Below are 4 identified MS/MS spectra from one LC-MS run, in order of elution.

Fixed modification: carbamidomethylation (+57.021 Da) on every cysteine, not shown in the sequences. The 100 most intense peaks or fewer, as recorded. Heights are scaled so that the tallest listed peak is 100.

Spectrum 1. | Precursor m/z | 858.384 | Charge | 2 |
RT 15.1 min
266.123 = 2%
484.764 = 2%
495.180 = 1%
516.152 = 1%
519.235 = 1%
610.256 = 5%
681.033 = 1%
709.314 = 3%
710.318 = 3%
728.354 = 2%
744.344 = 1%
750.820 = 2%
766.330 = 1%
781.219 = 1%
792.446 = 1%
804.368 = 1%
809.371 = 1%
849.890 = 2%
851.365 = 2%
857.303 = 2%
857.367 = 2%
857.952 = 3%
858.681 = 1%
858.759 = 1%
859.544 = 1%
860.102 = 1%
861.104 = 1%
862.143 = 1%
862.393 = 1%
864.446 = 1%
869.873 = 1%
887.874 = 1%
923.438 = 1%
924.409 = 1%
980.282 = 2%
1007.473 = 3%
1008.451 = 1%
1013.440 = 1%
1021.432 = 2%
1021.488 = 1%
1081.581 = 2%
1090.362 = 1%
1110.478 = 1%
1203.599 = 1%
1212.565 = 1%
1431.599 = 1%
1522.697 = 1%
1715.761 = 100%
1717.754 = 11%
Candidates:
  HGASCPVGVGVSCSADR (fairly confident, 90%)
Fragment matches: y8 (851.37) | y10 +GV (1007.47) | y12 +PV (1203.60) | b3 +HGA (266.12) | b7 (709.31) | b8 +G (766.33) | b11 +VGV (1021.49) | b5-H2O (495.18) | prec (1715.76)

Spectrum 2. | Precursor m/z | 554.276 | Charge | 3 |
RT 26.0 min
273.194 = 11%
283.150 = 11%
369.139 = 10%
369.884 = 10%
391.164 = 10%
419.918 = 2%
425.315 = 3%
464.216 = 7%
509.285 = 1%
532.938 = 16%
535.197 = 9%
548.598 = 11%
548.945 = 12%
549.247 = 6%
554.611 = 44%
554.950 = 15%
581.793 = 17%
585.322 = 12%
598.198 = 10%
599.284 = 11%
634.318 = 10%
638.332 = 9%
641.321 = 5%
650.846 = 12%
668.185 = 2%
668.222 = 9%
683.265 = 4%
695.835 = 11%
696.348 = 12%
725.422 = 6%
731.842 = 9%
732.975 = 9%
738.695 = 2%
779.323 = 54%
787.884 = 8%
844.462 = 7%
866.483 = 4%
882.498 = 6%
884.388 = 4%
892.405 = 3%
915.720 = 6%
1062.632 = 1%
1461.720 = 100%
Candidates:
  AQADIAAKLPMSECR (confident, 99%)
Fragment matches: y6 (779.32) | y7 +L (892.41) | y10²⁺ +AAK (581.79) | y11²⁺ +I (638.33) | y12²⁺ +D (695.84) | y13 +A (1461.72) | b7 (641.32) | b9 +KL (882.50) | b4-NH3 (369.14) | prec-NH3³⁺ (548.60)

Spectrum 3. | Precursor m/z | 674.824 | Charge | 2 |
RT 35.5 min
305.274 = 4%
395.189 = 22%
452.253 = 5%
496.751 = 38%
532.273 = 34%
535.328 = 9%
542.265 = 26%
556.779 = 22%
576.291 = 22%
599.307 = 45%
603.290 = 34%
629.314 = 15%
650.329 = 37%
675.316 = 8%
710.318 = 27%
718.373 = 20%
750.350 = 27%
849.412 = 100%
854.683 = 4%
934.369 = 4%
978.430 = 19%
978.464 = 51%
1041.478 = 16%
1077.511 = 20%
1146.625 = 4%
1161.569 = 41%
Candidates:
  DVGVEVSMLEDR (fairly confident, 90%)
Fragment matches: y4 (532.27) | y6 +SM (750.35) | y7 +V (849.41) | y8 +E (978.46) | y9 +V (1077.51) | b6 (599.31) | b10-H2O (1041.48)

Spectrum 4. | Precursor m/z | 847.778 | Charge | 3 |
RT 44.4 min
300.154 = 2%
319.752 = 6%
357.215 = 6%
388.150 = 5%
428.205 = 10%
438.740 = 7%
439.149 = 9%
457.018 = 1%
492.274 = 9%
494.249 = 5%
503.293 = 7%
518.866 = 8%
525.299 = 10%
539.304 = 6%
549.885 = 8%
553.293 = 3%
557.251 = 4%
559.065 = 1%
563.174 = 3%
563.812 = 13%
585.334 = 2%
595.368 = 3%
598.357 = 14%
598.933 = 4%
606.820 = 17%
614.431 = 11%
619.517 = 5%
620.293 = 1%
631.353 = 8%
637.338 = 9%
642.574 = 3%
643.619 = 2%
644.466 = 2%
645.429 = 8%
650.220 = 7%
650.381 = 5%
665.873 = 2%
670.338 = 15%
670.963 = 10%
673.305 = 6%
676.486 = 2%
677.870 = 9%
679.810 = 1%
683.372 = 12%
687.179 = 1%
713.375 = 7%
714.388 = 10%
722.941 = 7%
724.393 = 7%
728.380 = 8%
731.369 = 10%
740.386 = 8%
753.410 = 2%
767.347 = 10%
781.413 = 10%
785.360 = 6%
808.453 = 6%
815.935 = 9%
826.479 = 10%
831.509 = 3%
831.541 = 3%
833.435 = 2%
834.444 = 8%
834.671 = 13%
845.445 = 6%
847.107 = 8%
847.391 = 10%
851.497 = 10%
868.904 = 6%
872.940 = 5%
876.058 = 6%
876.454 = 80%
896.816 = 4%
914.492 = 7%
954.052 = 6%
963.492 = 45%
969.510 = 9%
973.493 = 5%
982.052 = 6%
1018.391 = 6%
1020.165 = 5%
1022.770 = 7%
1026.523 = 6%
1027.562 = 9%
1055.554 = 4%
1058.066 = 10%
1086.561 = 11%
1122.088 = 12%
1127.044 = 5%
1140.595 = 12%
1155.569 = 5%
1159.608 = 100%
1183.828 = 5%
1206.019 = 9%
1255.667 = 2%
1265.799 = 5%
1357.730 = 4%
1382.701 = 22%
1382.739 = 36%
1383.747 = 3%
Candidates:
  AVQEELDKLGGLEPVSPEFNITR (fairly confident, 90%)
Fragment matches: y4 (503.29) | y7 +PEF (876.45) | y7²⁺ (438.74) | y8 +S (963.49) | y10 +PV (1159.61) | y20²⁺ (1122.09) | b4 (428.21) | b5 +E (557.25) | b6 +L (670.34) | b7 +D (785.36) | b11 (1140.60) | b13 +LE (1382.70) | b14²⁺ +P (740.39) | b16²⁺ +VS (833.44) | b7-H2O (767.35) | b14-H2O²⁺ (731.37) | b15-NH3²⁺ (781.41) | b17-H2O²⁺ (872.94) | internal GLE (300.15) | internal LDK (357.22)

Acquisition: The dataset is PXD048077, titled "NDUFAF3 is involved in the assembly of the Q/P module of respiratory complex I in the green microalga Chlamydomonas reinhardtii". The specimen is from Chlamydomonas reinhardtii. Recorded for this sample: material: purified mitochondria; extract: immunoprecipitation eluate. Protein digestion was performed with trypsin. The spectra were recorded on Q Exactive.